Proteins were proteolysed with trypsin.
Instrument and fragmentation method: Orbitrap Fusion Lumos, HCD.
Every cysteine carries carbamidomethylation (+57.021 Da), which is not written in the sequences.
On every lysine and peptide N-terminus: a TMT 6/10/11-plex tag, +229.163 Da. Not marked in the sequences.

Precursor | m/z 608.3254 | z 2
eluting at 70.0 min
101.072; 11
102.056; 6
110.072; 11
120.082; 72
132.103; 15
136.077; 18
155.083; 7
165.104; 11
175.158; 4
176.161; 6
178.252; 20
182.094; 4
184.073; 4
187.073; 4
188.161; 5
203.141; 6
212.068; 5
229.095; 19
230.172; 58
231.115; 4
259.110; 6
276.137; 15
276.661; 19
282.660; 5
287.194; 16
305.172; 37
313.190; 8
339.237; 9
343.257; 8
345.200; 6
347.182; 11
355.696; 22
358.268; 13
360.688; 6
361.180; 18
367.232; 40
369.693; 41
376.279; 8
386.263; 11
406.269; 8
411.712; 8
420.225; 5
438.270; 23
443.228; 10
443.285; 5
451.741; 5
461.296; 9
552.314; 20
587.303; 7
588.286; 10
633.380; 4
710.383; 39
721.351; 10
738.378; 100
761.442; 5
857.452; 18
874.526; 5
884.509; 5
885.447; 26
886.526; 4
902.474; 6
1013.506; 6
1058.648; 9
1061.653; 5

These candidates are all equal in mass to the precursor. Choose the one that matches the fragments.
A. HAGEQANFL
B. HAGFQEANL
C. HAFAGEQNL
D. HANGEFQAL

Result: D, HANGEFQAL. The matched b and y ions number 4 for A, 4 for B, 3 for C and 11 for D.

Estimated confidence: 99%
Fragment ions: y(1) = 132.103, y(2) = 203.141, b(1) = 367.232, b(2) = 438.270, b(3) = 552.314, b(4)++ = 305.172, b(5) = 738.378, b(5)++ = 369.693, b(6) = 885.447, b(6)++ = 443.228, b(7) = 1013.506, y(3)-H2O = 313.190, b(5)-NH3 = 721.351, b(5)-H2O++ = 360.688, b(5)-NH3++ = 361.180, a(1) = 339.237, a(5) = 710.383, a(6) = 857.452, int(GE) = 187.073, int(FQ) = 276.137, immonium Q = 101.072, immonium E = 102.056, immonium H = 110.072, immonium F = 120.082, intact tag = 230.172